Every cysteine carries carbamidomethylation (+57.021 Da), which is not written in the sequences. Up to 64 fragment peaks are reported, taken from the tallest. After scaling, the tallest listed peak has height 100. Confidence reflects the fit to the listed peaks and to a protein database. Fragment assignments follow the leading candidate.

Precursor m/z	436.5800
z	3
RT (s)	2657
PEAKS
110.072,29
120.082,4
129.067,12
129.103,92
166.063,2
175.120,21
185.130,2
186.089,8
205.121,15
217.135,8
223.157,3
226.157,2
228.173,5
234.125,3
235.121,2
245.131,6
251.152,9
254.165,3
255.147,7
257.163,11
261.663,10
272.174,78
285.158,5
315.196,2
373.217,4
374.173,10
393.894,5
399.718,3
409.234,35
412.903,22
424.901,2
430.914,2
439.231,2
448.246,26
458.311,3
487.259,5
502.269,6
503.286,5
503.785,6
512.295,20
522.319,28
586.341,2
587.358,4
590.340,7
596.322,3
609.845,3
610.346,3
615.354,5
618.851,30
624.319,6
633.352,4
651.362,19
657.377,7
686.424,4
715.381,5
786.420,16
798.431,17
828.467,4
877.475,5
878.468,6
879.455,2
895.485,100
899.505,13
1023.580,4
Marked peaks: 110.072 (H immonium); 120.082 (F immonium); 129.067 (b2); 175.120 (y1); 186.089 (b3); 205.121 (y3++); 217.135 (internal-PF-CO); 223.157 (internal-LH-CO); 226.157 (internal-KP); 228.173 (internal-VK); 235.121 (internal-HP); 245.131 (internal-PF); 251.152 (internal-LH); 254.165 (y2-H2O); 255.147 (y2-NH3); 257.163 (a4); 261.663 (y4++); 272.174 (y2); 285.158 (b4); 374.173 (internal-PFE); 393.894 (y10+++); 399.718 (y6++); 409.234 (y3); 412.903 (y11+++); 448.246 (y7++); 487.259 (internal-PFEL); 502.269 (internal-KPFE); 503.286 (y8-H2O++); 503.785 (y8-NH3++); 512.295 (y8++); 522.319 (y4); 590.340 (y10++); 609.845 (y11-H2O++); 610.346 (y11-H2O++ 13C); 618.851 (y11++); 624.319 (internal-PFELH); 633.352 (y5-H2O); 651.362 (y5); 657.377 (b7); 786.420 (b8); 798.431 (y6); 877.475 (y7-H2O); 895.485 (y7); 899.505 (b9); 1023.580 (y8)
Assignment: AGGVKPFELHPR
ID confidence: probable
Formula: C60H94N18O15; Calculated mass: 1306.7146 Da; Intensity explained: 81%; Cleavages seen: 11 of 11; Protein: Tectonin beta-propeller repeat-containing protein 2 (TECPR2, O15040); Taxon: Homo sapiens

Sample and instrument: The sample was taken from Homo sapiens. Fragmentation: HCD.